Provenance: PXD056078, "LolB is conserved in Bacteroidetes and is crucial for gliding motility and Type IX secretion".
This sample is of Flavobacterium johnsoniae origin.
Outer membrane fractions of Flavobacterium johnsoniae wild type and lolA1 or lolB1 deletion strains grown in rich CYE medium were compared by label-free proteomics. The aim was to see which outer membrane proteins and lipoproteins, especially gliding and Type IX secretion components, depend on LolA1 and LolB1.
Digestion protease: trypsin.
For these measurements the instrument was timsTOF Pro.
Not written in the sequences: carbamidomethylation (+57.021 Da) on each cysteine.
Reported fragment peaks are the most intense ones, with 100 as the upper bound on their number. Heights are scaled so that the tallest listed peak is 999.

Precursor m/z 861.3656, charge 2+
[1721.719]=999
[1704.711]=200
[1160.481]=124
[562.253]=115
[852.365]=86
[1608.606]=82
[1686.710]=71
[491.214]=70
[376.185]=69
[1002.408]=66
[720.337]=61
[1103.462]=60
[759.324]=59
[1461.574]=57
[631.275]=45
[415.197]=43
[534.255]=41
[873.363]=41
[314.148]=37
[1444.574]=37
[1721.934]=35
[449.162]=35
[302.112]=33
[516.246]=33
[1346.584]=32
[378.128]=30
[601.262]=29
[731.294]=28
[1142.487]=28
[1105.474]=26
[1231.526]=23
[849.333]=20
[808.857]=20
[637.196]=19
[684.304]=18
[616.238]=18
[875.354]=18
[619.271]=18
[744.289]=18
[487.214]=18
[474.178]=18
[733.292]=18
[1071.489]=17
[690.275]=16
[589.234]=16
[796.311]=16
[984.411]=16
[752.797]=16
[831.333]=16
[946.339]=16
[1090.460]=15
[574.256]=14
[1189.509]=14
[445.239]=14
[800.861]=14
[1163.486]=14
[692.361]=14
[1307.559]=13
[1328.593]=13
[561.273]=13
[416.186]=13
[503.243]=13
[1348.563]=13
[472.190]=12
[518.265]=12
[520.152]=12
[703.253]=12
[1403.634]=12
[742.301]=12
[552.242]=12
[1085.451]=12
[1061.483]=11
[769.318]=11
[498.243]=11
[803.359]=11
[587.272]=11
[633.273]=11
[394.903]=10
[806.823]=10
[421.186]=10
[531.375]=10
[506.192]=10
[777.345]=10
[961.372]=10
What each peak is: 314.148 (y3), 376.185 (b3), 378.128 (internal-FDD), 415.197 (y4), 491.214 (b4), 516.246 (y5), 534.255 (a5), 552.242 (y10^2), 562.253 (b5), 601.262 (b6-H2O), 619.271 (b6), 631.275 (y6), 731.294 (y14^2), 742.301 (y7-NH3), 759.324 (y7), 796.311 (y15-NH3^2), 808.857 (b15^2), 852.365 (p-H2O^2), 873.363 (y8), 984.411 (y9-H2O), 1002.408 (y9), 1085.451 (y10-H2O), 1103.462 (y10), 1142.487 (y11-H2O), 1160.481 (y11), 1231.526 (y12), 1307.559 (b12), 1444.574 (y14-NH3), 1461.574 (y14)
Possible peptides: {"IFDDAGTENQDTTAHS": "99%"}
Calculated mass: 1720.7176 Da
Share of listed intensity explained: 36%
Protein: Uracil phosphoribosyltransferase (SAMN05444388_101904, A0A1M6PUK5)
Protein positions: 58-73
Species: Flavobacterium johnsoniae
Order not fixed by the main ion series: I1-F2, A14-H15